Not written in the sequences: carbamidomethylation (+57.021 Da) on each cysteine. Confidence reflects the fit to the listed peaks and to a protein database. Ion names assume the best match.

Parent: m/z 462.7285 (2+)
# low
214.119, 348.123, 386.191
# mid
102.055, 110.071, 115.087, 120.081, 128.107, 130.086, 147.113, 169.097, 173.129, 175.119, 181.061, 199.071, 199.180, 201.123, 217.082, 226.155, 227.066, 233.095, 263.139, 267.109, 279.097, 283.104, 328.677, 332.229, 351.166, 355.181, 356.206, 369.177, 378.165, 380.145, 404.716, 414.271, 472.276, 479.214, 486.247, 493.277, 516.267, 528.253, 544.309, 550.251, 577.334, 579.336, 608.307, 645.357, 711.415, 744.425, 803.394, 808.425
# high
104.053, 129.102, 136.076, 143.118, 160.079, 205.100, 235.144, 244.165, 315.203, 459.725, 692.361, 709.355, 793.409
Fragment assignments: 147.113 -> y1, 244.165 -> y2, 315.203 -> y3, 414.271 -> y4, 577.334 -> y5, 692.361 -> y6, 793.409 -> y7, 233.095 -> b2, 348.123 -> b3, 129.102 -> y1-H2O, 130.086 -> y1-NH3, 226.155 -> y2-H2O, 205.100 -> a2, 169.097 -> internal AP, 199.071 -> internal TD-H2O, 217.082 -> internal TD, 235.144 -> internal YV-CO, 263.139 -> internal YV, 279.097 -> internal DY, 378.165 -> internal DYV, 380.145 -> internal TDY, 479.214 -> internal TDYV, 104.053 -> immonium M, 136.076 -> immonium Y
Best hit: MTDYVAPK
Reliability: 0.99
Modifications: none | Molecular formula: C41H65N9O13S | Monoisotopic mass: 923.4423 Da | Intensity explained: 57% | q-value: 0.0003 | Protein: 2,3,4,5-tetrahydropyridine-2,6-dicarboxylate N-succinyltransferase (dapD, A0ABY3GXL8) | Residues: 162-169
Further peaks fit a co-eluting peptide: EDGIYVTM[Oxidation]EGKK (3+, m/z 462.56): 332.229 -> y3, 608.307 -> y5, 709.355 -> y6, 808.425 -> y7

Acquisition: The proteins were cleaved with trypsin. Which instrument and fragmentation? Orbitrap Exploris 480 and HCD.